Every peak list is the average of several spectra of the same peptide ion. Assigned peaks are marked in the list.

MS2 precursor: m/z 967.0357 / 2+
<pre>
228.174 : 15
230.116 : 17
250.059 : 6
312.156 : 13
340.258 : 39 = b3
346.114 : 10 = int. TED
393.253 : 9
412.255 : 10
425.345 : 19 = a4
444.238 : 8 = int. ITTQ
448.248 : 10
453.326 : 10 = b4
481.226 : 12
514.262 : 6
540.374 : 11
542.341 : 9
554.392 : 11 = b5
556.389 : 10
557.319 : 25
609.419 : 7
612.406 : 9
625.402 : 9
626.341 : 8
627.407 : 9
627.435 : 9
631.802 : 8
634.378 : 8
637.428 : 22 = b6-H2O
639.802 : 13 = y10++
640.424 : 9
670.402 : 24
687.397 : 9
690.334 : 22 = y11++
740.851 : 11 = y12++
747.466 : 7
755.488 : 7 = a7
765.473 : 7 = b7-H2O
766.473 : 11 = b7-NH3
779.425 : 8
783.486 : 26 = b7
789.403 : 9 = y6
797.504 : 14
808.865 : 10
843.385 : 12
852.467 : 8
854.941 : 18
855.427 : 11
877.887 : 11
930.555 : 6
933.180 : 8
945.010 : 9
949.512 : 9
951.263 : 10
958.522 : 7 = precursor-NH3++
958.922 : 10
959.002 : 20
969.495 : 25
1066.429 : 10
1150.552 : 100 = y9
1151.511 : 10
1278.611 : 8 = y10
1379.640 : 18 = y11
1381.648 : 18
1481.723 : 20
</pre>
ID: LLIITTQPYTEDEIRK
Probability: 0.90
Modifications: none; Molecular formula: C87H145N21O28; Explained intensity: 41%; Cleavages seen: 6 of 15; Order taken from the database: P8-T10, E11-K16

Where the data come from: Sample origin: Zea mays. Acquired with CID fragmentation.